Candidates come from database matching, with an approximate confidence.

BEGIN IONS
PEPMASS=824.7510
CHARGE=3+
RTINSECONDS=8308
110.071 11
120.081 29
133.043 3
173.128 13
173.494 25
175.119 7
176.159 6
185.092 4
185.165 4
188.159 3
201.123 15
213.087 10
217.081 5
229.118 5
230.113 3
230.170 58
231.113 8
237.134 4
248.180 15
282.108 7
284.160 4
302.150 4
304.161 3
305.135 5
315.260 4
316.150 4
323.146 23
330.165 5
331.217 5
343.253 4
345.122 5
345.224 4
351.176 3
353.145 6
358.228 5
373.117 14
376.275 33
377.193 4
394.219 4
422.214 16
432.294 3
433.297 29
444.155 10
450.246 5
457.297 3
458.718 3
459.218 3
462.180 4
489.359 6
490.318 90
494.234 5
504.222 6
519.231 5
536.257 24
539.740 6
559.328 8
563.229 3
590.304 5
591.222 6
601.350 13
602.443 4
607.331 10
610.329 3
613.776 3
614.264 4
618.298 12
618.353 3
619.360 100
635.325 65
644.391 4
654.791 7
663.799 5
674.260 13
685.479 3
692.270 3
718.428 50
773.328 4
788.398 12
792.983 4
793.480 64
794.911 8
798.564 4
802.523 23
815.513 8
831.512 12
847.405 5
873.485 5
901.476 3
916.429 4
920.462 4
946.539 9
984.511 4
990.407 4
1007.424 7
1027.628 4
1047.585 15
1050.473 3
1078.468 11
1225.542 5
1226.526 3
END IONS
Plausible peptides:
1. ANHVNVPDC[Carbamidomethyl]AFTVTDLVEGGK[TMT6plex] (prob. 0.99)
PTMs: carbamidomethylation on C9 and a TMT 6/10/11-plex tag on K21
Formula: C104[13C]4H171N28[15N]O35S
Precursor neutral mass: 2471.231 Da
What each peak is: {"y1": 376.275, "y2": 433.297, "y3": 490.318, "y4": 619.360, "y5": 718.428, "y6": 831.512, "y7": 946.539, "y8": 1047.585, "b3": 323.146, "b4": 422.214, "b5": 536.257, "b6": 635.325, "b8": 847.405, "b9²⁺": 504.222, "b10": 1078.468, "b10²⁺": 539.740, "b11": 1225.542, "b12²⁺": 663.799, "y4-H2O": 601.350, "b3-H2O": 305.135, "b5-NH3": 519.231, "b6-NH3": 618.298, "b9-NH3": 990.407, "b12-H2O²⁺": 654.791, "a4": 394.219, "a6": 607.331, "a10": 1050.473, "internal TV-CO": 173.128, "internal PD-CO": 185.092, "internal TV": 201.123, "internal PD": 213.087, "internal TD": 217.081, "internal DL": 229.118, "internal HV": 237.134, "internal VTD": 316.150, "internal TDL": 330.165, "internal NHV": 351.176, "internal PDC[Carbamidomethyl]": 373.117, "internal PDC[Carbamidomethyl]A": 444.155, "internal HVNV": 450.246, "internal PDC[Carbamidomethyl]AF": 591.222, "internal PDC[Carbamidomethyl]AFT": 692.270, "H immonium": 110.071, "F immonium": 120.081, "C(cam) immonium": 133.043, "whole tag": 230.170}

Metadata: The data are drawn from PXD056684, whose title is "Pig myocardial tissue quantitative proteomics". The sample was taken from Sus scrofa domesticus. Recorded for this sample: strain: Large White; material: myocardial tissue. Digestion protease: trypsin. Recorded with HCD fragmentation (instrument: Orbitrap Fusion).